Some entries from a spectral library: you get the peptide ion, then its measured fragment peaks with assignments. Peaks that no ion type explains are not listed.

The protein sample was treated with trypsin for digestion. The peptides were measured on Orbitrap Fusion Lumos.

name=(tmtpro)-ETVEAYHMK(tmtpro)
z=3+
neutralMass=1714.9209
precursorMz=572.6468
# Mass	RelativeIntensity	annotation
110.071	570	immonium H
136.075	352	immonium Y
269.106	60	internal HM
273.135	39	internal YH-28
301.129	70	internal YH
305.214	74	cleaved tag
360.213	384	y3^2+
372.167	38	internal AYH
434.257	151	b1
441.744	66	y4^2+
451.320	649	y1
477.263	60	y5^2+
517.294	44	b2-18
535.304	270	b2
567.791	102	b7^2+
582.360	999	y2
606.379	42	a3
616.361	40	b3-18
634.370	321	b3
641.842	38	y8^2+
719.419	382	y3
735.424	54	a4
763.415	655	b4
806.458	62	a5
834.452	841	b5
882.479	79	y4
953.521	80	y5
969.520	135	a6
997.514	528	b6
1082.560	46	y6
1134.574	27	b7
Conf.: firm, 99%

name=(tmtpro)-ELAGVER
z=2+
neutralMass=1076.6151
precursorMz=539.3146
# Mass	RelativeIntensity	annotation
175.119	881	y1
287.135	205	y2-17
304.160	72	y2
305.214	117	cleaved tag
406.262	90	a1
434.256	417	b1
443.221	107	y4-17
460.251	152	y4
530.311	70	precursor-18^2+
531.288	124	y5
547.341	278	b2
618.379	291	b3
644.371	658	y6
675.399	999	b4
746.473	146	a5
774.470	373	b5
903.505	412	b6
Conf.: firm, 99%

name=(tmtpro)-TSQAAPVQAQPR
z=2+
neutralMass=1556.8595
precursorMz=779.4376
# Mass	RelativeIntensity	annotation
255.145	321	y2-17
272.173	267	y2
325.188	292	internal PVQ
400.229	336	y3
692.391	600	b4
763.431	999	b5
770.432	308	precursor-18^2+
770.925	556	precursor-17^2+
795.444	959	y7
866.488	498	y8
937.513	346	y9
1152.614	713	y11
1158.644	376	b9
Conf.: firm, 99%

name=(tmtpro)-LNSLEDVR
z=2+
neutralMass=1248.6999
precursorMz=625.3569
# Mass	RelativeIntensity	annotation
175.119	114	y1
257.160	43	y2-17
274.187	999	y2
305.215	20	cleaved tag
372.187	18	y3-17
389.213	60	y3
390.303	35	a1
418.298	87	b1
532.340	44	b2
591.378	11	a3
601.362	21	b3-18
616.351	12	precursor-18^2+
616.843	12	precursor-17^2+
619.372	93	b3
631.341	13	y5
704.460	15	a4
714.448	13	b4-18
718.373	22	y6
732.456	53	b4
815.386	20	y7-17
832.416	41	y7
861.499	63	b5
959.501	15	b6-17
976.526	406	b6
Conf.: firm, 99%

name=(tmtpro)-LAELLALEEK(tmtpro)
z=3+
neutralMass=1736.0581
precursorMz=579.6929
# Mass	RelativeIntensity	annotation
157.133	61	internal LA-28
185.128	42	internal LA
215.139	48	internal EL-28
243.133	47	internal EL
281.679	23	y2-18^2+
305.214	26	cleaved tag
314.169	20	internal AEL
418.297	96	b1
451.319	320	y1
489.335	72	b2
562.350	87	y2-18
590.381	24	a3
618.377	667	b3
691.396	97	y3-18
703.467	49	a4
709.403	305	y3
713.452	18	b4-18
731.460	999	b4
822.486	104	y4
844.545	217	b5
893.524	55	y5
915.581	245	b6
Conf.: firm, 99%

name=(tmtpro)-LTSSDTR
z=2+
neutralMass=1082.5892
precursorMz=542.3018
# Mass	RelativeIntensity	annotation
175.118	74	y1
258.155	12	y2-18
259.140	52	y2-17
276.166	999	y2
305.213	33	cleaved tag
374.166	12	y3-17
390.303	34	a1
418.297	101	b1
519.345	38	b2
533.297	23	precursor-18^2+
565.257	19	y5
606.378	32	b3
666.304	31	y6
675.393	12	b4-18
693.406	24	b4
790.427	19	b5-18
808.435	408	b5
Conf.: firm, 99%